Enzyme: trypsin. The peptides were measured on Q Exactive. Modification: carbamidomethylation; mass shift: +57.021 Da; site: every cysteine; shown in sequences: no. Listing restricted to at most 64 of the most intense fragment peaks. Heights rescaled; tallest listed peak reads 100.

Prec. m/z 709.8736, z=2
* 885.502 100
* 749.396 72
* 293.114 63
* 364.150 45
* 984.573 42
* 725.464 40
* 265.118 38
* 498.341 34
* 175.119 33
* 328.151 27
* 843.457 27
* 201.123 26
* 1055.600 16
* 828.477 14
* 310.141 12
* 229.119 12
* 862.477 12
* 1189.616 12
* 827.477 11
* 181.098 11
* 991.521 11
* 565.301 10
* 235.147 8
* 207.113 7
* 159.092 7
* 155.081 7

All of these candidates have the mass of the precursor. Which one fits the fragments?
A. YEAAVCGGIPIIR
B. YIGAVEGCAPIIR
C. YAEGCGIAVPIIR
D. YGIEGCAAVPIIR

Best fit: A
Matching the b and y ions to the spectrum gives 8 for A, 2 for B, 4 for C and 2 for D.

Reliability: 99%
Annotation: 175.119 y1, 265.118 a2, 293.114 b2, 364.150 b3, 498.341 y4, 725.464 y7, 885.502 y8, 984.573 y9, 1055.600 y10